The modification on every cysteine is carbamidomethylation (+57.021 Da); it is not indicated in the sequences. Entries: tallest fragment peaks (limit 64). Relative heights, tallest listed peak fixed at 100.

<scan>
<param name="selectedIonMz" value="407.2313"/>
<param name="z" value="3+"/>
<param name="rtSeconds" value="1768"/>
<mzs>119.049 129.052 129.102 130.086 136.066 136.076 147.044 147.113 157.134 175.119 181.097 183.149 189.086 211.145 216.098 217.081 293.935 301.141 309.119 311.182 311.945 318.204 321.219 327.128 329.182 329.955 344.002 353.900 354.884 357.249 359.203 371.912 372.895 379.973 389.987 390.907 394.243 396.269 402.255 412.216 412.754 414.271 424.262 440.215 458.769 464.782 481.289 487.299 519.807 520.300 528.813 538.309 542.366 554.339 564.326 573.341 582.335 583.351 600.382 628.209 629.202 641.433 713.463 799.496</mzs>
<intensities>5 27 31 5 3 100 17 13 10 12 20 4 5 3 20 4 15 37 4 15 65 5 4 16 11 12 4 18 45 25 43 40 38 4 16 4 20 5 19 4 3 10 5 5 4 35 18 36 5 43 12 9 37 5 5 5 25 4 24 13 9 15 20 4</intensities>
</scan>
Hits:
#1 YQSQLIKPSR (99%)
Molecular formula: C54H90N16O16
Theoretical neutral mass: 1218.6721 Da
Precursor error: -0.0 ppm
Protein: Early growth response protein 1 (EGR1, P18146)
Position in protein: 311-320
Precursor neutral mass: 1218.672 Da
Stretches of unproven order: S3-Q4, P8-S9
Fragment ions: imm. Y (136.076); y1 (175.119); internal SQL (329.182); y3 (359.203); y7-NH3^2 (412.754); y8^2 (464.782); y4 (487.299); y9-H2O^2 (519.807); y9-NH3^2 (520.300); y9^2 (528.813); y5-NH3 (583.351); y5 (600.382); y6 (713.463)

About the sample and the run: Sample species: Homo sapiens. Fragmented by HCD.